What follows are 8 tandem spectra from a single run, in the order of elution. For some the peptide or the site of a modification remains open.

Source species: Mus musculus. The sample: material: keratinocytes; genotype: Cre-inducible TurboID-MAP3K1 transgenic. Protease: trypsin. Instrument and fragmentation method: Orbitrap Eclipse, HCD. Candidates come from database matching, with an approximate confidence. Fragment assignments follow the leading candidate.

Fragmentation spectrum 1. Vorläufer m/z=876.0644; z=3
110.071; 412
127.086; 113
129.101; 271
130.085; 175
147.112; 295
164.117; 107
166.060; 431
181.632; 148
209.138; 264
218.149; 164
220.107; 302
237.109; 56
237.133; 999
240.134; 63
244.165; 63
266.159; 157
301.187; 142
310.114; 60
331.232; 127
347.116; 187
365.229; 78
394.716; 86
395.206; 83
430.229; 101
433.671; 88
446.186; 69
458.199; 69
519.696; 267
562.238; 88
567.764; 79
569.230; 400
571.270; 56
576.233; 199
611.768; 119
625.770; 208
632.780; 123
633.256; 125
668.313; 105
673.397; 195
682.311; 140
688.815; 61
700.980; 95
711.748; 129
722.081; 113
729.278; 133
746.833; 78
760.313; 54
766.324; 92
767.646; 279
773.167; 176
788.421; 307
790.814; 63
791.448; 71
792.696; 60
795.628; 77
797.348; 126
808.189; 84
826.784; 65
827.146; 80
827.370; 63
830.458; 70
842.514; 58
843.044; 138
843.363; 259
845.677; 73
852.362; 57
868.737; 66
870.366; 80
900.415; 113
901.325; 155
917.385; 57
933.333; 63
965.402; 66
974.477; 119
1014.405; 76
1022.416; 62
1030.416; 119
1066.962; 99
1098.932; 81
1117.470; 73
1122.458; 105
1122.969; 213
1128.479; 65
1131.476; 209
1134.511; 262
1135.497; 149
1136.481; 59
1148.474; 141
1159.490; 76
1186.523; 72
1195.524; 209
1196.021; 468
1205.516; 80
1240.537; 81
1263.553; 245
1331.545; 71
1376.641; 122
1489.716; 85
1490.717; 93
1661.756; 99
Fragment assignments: y_1 = 147.11 | y_2 = 218.15 | y_3 = 331.23 | y_6 = 673.40 | y_7 = 788.42 | y_7²⁺ = 394.72 | y_9 = 974.48 | y_10 = 1134.51 | y_10²⁺ = 567.76 | y_11 = 1263.55 | y_12 = 1376.64 | y_12²⁺ = 688.82 | y_13 = 1489.72 | y_15 = 1661.76 | y_18²⁺ = 1066.96 | y_19²⁺ = 1131.48 | y_20²⁺ = 1195.52 | y_20³⁺ = 797.35 | b_2 = 237.13 | b_3 = 365.23 | b_5 = 668.31 | b_7 = 965.40 | b_8 = 1022.42 | b_9²⁺ = 569.23 | b_10²⁺ = 625.77 | b_11²⁺ = 682.31 | b_12²⁺ = 746.83 | b_19²⁺ = 1148.47 | b_21²⁺ = 1240.54 | y_1-H2O = 129.10 | y_1-NH3 = 130.09 | y_19-H2O²⁺ = 1122.46 | y_19-NH3²⁺ = 1122.97 | y_20-H2O²⁺ = 1186.52 | b_20-H2O²⁺ = 1196.02 | a_2 = 209.14 | HK internal = 266.16 | HGD internal = 310.11 | ADDR internal = 458.20 | immonium H = 110.07 | y_13+i = 1490.72
Candidates, best first:
- VHKEC[Propionamide]C[Carbamidomethyl]HGDLLEC[Carbamidomethyl]ADDRADLAK | strong
Formula: C106H172N34O38S3
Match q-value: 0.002
Organism: Bos taurus

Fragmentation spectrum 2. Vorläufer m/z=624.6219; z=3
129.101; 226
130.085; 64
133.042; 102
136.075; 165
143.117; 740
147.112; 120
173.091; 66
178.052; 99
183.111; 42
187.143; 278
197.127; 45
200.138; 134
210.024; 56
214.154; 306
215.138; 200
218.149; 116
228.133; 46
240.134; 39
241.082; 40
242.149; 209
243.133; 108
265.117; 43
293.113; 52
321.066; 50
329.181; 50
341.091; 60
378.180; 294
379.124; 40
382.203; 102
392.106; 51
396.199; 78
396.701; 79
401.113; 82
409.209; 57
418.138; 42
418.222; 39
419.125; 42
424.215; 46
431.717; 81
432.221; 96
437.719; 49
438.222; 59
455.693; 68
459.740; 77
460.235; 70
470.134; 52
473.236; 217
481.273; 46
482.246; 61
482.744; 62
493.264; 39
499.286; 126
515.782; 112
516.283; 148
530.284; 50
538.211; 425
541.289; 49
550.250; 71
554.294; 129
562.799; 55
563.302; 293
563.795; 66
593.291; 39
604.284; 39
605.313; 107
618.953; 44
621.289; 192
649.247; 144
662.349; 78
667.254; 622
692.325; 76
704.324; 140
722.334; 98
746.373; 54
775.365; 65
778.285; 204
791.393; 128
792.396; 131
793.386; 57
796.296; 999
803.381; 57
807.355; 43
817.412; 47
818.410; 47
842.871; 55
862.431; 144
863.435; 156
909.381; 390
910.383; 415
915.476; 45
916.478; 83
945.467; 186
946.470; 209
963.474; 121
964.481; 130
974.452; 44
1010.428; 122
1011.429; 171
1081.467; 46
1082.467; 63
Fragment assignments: y_1 = 147.11 | y_2 = 218.15 | y_3 = 378.18 | y_4 = 538.21 | y_5 = 667.25 | y_6 = 796.30 | y_7 = 909.38 | y_8 = 1010.43 | y_9 = 1081.47 | b_2 = 242.15 | b_4 = 499.29 | b_5 = 662.35 | b_6 = 791.39 | b_6²⁺ = 396.20 | b_7 = 862.43 | b_7²⁺ = 431.72 | b_8 = 963.47 | b_8²⁺ = 482.25 | y_1-H2O = 129.10 | y_1-NH3 = 130.09 | y_2-H2O = 200.14 | y_5-H2O = 649.25 | y_6-H2O = 778.29 | y_14-NH3²⁺ = 842.87 | b_4-H2O = 481.27 | b_8-H2O = 945.47 | b_8-H2O²⁺ = 473.24 | a_1 = 143.12 | a_2 = 214.15 | prec-NH3³⁺ = 618.95 | AT internal = 173.09 | TL-CO internal = 187.14 | TL-H2O internal = 197.13 | TL internal = 215.14 | LE internal = 243.13 | EY-CO internal = 265.12 | EY internal = 293.11 | C[Carbamidomethyl]C[Carbamidomethyl] internal = 321.07 | AKE internal = 329.18 | C[Carbamidomethyl]C[Carbamidomethyl]A internal = 392.11 | EEC[Carbamidomethyl]-H2O internal = 401.11 | EEC[Carbamidomethyl] internal = 419.13 | KEYE internal = 550.25 | immonium C(cam) = 133.04 | immonium Y = 136.08 | b_6²⁺+i = 396.70 | b_8²⁺+i = 482.74 | b_6+i = 792.40 | b_7+i = 863.44 | y_7+i = 910.38 | b_8-H2O+i = 946.47 | b_8+i = 964.48
Candidates, best first:
- [Carbamidomethyl]-LAKEYEATLEEC[Carbamidomethyl]C[Carbamidomethyl]AK | weak
- LAKE[Carbamidomethyl]YEATLEEC[Carbamidomethyl]C[Carbamidomethyl]AK | very weak
Localization is not certain.

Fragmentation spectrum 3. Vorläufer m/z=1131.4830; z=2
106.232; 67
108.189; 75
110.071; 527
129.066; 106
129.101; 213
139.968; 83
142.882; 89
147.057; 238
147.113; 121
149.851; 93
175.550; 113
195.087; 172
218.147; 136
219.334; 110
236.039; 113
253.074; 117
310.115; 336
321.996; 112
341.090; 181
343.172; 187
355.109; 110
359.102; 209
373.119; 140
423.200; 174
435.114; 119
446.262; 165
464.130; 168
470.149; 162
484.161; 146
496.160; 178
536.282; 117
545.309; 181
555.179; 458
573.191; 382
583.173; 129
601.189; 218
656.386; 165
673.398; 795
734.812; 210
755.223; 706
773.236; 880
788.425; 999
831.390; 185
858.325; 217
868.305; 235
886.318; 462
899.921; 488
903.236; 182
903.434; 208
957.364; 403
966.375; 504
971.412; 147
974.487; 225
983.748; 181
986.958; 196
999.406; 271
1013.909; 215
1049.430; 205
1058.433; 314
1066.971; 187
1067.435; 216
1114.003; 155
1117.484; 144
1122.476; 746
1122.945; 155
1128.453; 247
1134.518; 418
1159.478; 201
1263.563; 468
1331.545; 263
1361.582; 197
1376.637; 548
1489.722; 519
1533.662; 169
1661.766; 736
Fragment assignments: y_1 = 147.11 | y_2 = 218.15 | y_4 = 446.26 | y_6 = 673.40 | y_7 = 788.43 | y_9 = 974.49 | y_10 = 1134.52 | y_11 = 1263.56 | y_12 = 1376.64 | y_13 = 1489.72 | y_15 = 1661.77 | y_15²⁺ = 831.39 | y_16²⁺ = 899.92 | b_3 = 464.13 | b_4 = 601.19 | b_6 = 773.24 | b_7 = 886.32 | b_8 = 999.41 | b_9 = 1128.45 | b_16²⁺ = 966.38 | b_18²⁺ = 1058.43 | y_1-H2O = 129.10 | y_10-NH3 = 1117.48 | y_17-NH3²⁺ = 971.41 | b_4-H2O = 583.17 | b_6-H2O = 755.22 | b_7-H2O = 868.31 | b_16-H2O²⁺ = 957.36 | b_17-H2O²⁺ = 1013.91 | b_18-H2O²⁺ = 1049.43 | a_4 = 573.19 | a_7 = 858.33 | prec-H2O²⁺ = 1122.48 | HG internal = 195.09 | HGD internal = 310.12 | DRA internal = 343.17 | HGDL internal = 423.20 | immonium H = 110.07
Candidates, best first:
- E[Methyl]C[Carbamidomethyl]C[Carbamidomethyl]HGDLLEC[Carbamidomethyl]ADDRADLAK | strong
Formula: C89H144N28O35S3
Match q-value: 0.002

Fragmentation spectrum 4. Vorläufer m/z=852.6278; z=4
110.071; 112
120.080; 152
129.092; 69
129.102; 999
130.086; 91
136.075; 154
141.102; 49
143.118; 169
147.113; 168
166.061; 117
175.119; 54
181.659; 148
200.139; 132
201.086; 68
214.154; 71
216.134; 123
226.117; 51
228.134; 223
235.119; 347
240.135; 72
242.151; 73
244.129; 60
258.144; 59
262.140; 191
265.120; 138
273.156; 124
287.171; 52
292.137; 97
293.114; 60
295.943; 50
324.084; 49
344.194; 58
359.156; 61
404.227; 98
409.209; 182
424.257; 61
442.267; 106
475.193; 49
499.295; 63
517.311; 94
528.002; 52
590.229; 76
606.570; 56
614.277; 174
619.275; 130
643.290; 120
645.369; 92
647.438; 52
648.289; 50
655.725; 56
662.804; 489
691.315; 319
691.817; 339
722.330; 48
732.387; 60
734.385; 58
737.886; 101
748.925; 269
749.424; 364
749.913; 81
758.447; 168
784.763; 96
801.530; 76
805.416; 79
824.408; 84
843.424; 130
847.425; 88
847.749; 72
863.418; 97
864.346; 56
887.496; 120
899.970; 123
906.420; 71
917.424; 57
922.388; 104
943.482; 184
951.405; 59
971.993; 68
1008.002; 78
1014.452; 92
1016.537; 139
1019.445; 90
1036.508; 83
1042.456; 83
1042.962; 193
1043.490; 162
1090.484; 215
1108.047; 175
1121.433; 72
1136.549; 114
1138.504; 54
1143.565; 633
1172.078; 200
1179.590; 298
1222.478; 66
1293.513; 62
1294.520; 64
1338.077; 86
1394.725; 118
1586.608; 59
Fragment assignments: y_1 = 147.11 | y_2 = 262.14 | y_3 = 409.21 | y_8 = 1019.45 | y_9 = 1090.48 | y_10²⁺ = 614.28 | y_11²⁺ = 662.80 | b_4 = 442.27 | b_6 = 734.39 | b_7 = 805.42 | b_17²⁺ = 1042.46 | y_1-H2O = 129.10 | y_1-NH3 = 130.09 | y_2-H2O = 244.13 | y_18-H2O²⁺ = 1121.43 | y_21-NH3²⁺ = 1293.51 | b_4-H2O = 424.26 | immonium H = 110.07 | immonium F = 120.08 | immonium Y = 136.08 | b_17²⁺+i = 1042.96
Candidates, best first:
- LAKEYEATLEEC[Carbamidomethyl]C[Carbamidomethyl]AKDD[Carbamidomethyl]PHAC[Carbamidomethyl]YSTVFDK | very weak
- LAKEYEATLEEC[Carbamidomethyl]C[Carbamidomethyl]AKD[Carbamidomethyl]DPHAC[Carbamidomethyl]YSTVFDK | very weak
- LAKEYEATLE[Carbamidomethyl]EC[Carbamidomethyl]C[Carbamidomethyl]AKDDPHAC[Carbamidomethyl]YSTVFDK | very weak
- LAKEYEATLEE[Carbamidomethyl]C[Carbamidomethyl]C[Carbamidomethyl]AKDDPHAC[Carbamidomethyl]YSTVFDK | very weak
Localization is not certain.

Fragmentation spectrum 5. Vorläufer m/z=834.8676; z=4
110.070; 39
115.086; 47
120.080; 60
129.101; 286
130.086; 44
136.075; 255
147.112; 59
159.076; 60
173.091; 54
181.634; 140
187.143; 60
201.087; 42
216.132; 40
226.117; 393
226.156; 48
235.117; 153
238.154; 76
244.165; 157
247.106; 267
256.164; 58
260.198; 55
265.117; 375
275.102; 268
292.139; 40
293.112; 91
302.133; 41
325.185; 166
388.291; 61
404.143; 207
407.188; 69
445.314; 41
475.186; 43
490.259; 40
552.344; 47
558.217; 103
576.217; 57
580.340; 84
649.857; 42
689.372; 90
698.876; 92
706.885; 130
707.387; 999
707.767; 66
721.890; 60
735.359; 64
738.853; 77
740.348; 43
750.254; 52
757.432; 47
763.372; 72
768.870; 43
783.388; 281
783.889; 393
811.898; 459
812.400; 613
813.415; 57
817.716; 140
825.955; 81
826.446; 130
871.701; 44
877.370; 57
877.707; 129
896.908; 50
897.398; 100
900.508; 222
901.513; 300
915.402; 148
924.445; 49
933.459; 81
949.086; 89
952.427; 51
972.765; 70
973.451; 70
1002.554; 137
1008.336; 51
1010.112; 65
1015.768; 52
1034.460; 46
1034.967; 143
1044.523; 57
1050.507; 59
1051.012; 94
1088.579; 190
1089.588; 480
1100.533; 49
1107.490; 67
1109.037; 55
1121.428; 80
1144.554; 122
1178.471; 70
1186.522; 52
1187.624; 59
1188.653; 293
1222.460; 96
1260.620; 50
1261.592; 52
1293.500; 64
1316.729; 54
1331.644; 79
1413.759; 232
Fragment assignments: y_1 = 147.11 | y_2 = 260.20 | y_3 = 388.29 | y_10 = 1260.62 | y_11 = 1331.64 | y_12²⁺ = 763.37 | y_13²⁺ = 811.90 | y_19²⁺ = 1186.52 | y_21³⁺ = 877.37 | b_2 = 293.11 | y_1-H2O = 129.10 | y_1-NH3 = 130.09 | b_2-H2O = 275.10 | b_3-H2O = 404.14 | b_4-H2O = 475.19 | b_5-H2O = 576.22 | a_2 = 265.12 | immonium H = 110.07 | immonium F = 120.08 | immonium Y = 136.08 | y_13²⁺+i = 812.40 | y_21³⁺+i = 877.71
Candidates, best first:
- EYEATLEEC[Carbamidomethyl]C[Carbamidomethyl]AKDDPH[Carbamidomethyl]AC[Carbamidomethyl]YSTVFDKLK | very weak

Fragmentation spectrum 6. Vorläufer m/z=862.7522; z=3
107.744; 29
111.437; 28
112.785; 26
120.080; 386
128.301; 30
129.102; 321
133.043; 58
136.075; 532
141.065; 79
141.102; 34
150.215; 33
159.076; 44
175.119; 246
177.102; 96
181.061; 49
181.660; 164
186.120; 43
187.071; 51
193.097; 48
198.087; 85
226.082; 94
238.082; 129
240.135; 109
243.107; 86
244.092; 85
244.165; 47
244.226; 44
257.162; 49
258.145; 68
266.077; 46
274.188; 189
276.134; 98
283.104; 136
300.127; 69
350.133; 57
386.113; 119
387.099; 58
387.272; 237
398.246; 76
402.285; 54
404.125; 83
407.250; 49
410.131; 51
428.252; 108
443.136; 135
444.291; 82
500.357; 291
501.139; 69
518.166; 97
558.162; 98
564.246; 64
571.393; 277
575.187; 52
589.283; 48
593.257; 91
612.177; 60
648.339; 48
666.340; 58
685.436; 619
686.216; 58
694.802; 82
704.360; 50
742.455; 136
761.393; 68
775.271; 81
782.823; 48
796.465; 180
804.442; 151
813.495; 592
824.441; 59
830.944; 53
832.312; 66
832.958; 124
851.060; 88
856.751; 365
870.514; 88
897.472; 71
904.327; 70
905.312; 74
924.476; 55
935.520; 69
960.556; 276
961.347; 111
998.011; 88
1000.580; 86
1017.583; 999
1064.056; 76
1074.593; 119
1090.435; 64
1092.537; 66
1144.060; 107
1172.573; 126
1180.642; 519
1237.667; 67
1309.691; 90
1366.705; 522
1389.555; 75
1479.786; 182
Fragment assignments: y_1 = 175.12 | y_2 = 274.19 | y_3 = 387.27 | y_4 = 500.36 | y_5 = 571.39 | y_6 = 685.44 | y_7 = 813.50 | y_7²⁺ = 407.25 | y_8 = 960.56 | y_9 = 1017.58 | y_10 = 1180.64 | y_11 = 1309.69 | y_12 = 1366.71 | y_13 = 1479.79 | y_14²⁺ = 832.96 | y_15²⁺ = 897.47 | y_19²⁺ = 1172.57 | b_2 = 243.11 | b_4 = 518.17 | y_2-NH3 = 257.16 | y_7-NH3 = 796.47 | y_14-NH3²⁺ = 824.44 | b_2-NH3 = 226.08 | b_3-NH3 = 386.11 | b_4-NH3 = 501.14 | b_6-H2O = 775.27 | b_7-H2O = 904.33 | b_7-NH3 = 905.31 | b_8-NH3 = 1090.44 | b_11-NH3 = 1389.56 | b_11-H2O²⁺ = 694.80 | prec-H2O³⁺ = 856.75 | GE-CO internal = 159.08 | GE internal = 187.07 | DQ internal = 244.09 | QF internal = 276.13 | GEY internal = 350.13 | C[Carbamidomethyl]DQ internal = 404.13 | EK[Carbamidomethyl]L internal = 428.25 | immonium F = 120.08 | immonium C(cam) = 133.04 | immonium Y = 136.08
Candidates, best first:
- QNC[Carbamidomethyl]DQFEK[Carbamidomethyl]LGEYGFQNALIVR | very weak
- QNC[Carbamidomethyl]D[Carbamidomethyl]QFEKLGEYGFQNALIVR | very weak
- [Carbamidomethyl]-QNC[Carbamidomethyl]DQFEKLGEYGFQNALIVR | very weak
- QNC[Carbamidomethyl]DQFE[Carbamidomethyl]KLGEYGFQNALIVR | very weak
Localization is not certain.

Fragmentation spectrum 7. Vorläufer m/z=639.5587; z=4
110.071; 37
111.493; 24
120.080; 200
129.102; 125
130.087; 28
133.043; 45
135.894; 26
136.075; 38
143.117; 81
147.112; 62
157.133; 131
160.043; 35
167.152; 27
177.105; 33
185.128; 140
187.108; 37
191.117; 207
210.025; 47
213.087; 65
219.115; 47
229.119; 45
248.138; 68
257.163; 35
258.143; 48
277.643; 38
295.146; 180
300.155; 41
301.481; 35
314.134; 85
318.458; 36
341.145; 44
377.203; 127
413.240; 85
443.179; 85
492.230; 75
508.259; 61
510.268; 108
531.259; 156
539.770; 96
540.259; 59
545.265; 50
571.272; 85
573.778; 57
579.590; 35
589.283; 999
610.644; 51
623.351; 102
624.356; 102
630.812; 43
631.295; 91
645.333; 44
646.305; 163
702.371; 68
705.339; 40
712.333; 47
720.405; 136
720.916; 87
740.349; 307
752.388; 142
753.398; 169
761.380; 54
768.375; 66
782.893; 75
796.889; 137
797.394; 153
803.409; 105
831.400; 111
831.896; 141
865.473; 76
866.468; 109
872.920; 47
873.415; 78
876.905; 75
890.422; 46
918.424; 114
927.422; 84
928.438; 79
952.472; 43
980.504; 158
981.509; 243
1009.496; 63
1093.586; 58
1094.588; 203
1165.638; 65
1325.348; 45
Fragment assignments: y_1 = 147.11 | y_3 = 377.20 | y_4 = 492.23 | y_5 = 589.28 | y_5²⁺ = 295.15 | y_6 = 702.37 | y_7 = 803.41 | b_2 = 219.12 | b_6 = 761.38 | b_8 = 1009.50 | b_12²⁺ = 740.35 | b_13²⁺ = 796.89 | b_14²⁺ = 876.91 | b_15²⁺ = 927.42 | y_1-H2O = 129.10 | y_1-NH3 = 130.09 | y_2-H2O = 258.14 | y_5-H2O = 571.27 | b_15-H2O²⁺ = 918.42 | a_2 = 191.12 | a_8 = 981.51 | ADI internal = 300.16 | PDT internal = 314.13 | PDTE internal = 443.18 | immonium H = 110.07 | immonium F = 120.08 | immonium C(cam) = 133.04 | b_13²⁺+i = 797.39
Candidates, best first:
- AFD[Carbamidomethyl]EKLFTFHADIC[Carbamidomethyl]TLPDTEK | very weak
- AFDE[Carbamidomethyl]KLFTFHADIC[Carbamidomethyl]TLPDTEK | very weak
- [Carbamidomethyl]-AFDEKLFTFHADIC[Carbamidomethyl]TLPDTEK | very weak
- AFDEK[Carbamidomethyl]LFTFHADIC[Carbamidomethyl]TLPDTEK | very weak
Localization is not certain.

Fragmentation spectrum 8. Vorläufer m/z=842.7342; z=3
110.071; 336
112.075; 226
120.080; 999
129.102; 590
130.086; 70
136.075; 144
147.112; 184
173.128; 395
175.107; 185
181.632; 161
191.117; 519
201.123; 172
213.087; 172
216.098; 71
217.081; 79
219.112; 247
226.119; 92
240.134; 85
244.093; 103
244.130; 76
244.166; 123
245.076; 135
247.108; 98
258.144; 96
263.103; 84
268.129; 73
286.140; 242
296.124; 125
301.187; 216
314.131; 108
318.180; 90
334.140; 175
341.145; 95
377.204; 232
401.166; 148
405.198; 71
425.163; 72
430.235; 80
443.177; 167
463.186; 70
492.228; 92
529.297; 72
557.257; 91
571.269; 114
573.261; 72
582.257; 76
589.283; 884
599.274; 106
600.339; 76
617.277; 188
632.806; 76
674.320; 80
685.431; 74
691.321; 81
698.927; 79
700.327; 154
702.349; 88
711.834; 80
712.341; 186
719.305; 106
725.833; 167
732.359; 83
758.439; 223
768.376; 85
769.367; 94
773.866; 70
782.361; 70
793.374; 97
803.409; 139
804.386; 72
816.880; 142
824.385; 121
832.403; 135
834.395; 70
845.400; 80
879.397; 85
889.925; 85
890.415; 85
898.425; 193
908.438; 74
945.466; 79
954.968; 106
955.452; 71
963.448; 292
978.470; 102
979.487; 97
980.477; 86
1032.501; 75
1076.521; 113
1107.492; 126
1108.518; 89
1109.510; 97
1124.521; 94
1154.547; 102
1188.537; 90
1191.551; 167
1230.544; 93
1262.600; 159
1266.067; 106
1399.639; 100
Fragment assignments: y_1 = 147.11 | y_3 = 377.20 | y_4 = 492.23 | y_5 = 589.28 | y_7 = 803.41 | y_8 = 963.45 | y_9 = 1076.52 | y_10 = 1191.55 | y_11 = 1262.60 | y_12 = 1399.64 | y_12²⁺ = 700.33 | y_13²⁺ = 773.87 | y_14²⁺ = 824.39 | y_17²⁺ = 1032.50 | y_19²⁺ = 1154.55 | b_2 = 219.11 | b_3 = 334.14 | b_4 = 463.19 | b_6 = 732.36 | b_8 = 980.48 | b_10²⁺ = 632.81 | b_12²⁺ = 725.83 | y_1-H2O = 129.10 | y_1-NH3 = 130.09 | y_2-H2O = 258.14 | y_5-H2O = 571.27 | y_5-H2O²⁺ = 286.14 | y_12-H2O²⁺ = 691.32 | y_16-H2O²⁺ = 945.47 | b_9-H2O = 1109.51 | a_2 = 191.12 | PD internal = 213.09 | DT internal = 217.08 | DE internal = 245.08 | FD internal = 263.10 | PDT-H2O internal = 296.12 | PDT internal = 314.13 | DEK[Formyl] internal = 401.17 | PDTE internal = 443.18 | immonium H = 110.07 | immonium F = 120.08
Candidates, best first:
- AFDEK[Formyl]LFTFHADIC[Carbamidomethyl]TLPDTEK | moderate
- AFDEKLFT[Formyl]FHADIC[Carbamidomethyl]TLPDTEK | very weak
Localization is not certain.
Organism: Bos taurus